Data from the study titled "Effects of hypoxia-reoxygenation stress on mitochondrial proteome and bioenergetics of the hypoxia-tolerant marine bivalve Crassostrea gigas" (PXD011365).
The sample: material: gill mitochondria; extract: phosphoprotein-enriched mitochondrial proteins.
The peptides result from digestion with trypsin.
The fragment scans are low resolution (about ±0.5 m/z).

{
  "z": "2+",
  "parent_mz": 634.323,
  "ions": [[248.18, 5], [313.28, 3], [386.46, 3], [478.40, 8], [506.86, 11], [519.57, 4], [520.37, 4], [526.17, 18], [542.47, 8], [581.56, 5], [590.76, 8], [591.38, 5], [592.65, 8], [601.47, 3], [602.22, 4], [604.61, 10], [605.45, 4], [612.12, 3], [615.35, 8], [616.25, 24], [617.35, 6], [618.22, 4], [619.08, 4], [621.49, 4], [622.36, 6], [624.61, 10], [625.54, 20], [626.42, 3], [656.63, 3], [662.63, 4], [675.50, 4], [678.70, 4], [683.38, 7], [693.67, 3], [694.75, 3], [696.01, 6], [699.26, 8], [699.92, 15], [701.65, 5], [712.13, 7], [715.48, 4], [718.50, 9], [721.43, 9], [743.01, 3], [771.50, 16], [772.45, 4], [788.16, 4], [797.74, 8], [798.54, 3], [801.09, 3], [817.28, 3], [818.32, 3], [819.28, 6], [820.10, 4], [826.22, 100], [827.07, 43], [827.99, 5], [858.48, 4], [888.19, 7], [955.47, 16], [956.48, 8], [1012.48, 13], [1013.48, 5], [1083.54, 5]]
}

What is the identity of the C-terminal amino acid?
R, arginine.

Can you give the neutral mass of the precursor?
With 1.00728 as the proton mass, (m/z − 1.00728) × 2 = 1266.631 Da.

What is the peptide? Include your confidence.
SPAGPSPNNTLGR (0.99)

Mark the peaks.
  313.28 b(4)
  506.86 y(10) 2+
  542.47 y(11) 2+
  590.76 y(12) 2+
  625.54 p-H2O 2+
  771.50 y(7)
  772.45 y(7) isotope
  858.48 y(8)
  955.47 y(9)
  956.48 y(9) isotope
  1012.48 y(10)
  1013.48 y(10) isotope
  1083.54 y(11)

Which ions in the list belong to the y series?
y7, y8, y9, y10, y11 and y12.

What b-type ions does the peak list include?
b4.

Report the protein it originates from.
Fermitin family-like protein 2 (CGI_10011808, K1QAR9), residues 191 to 203.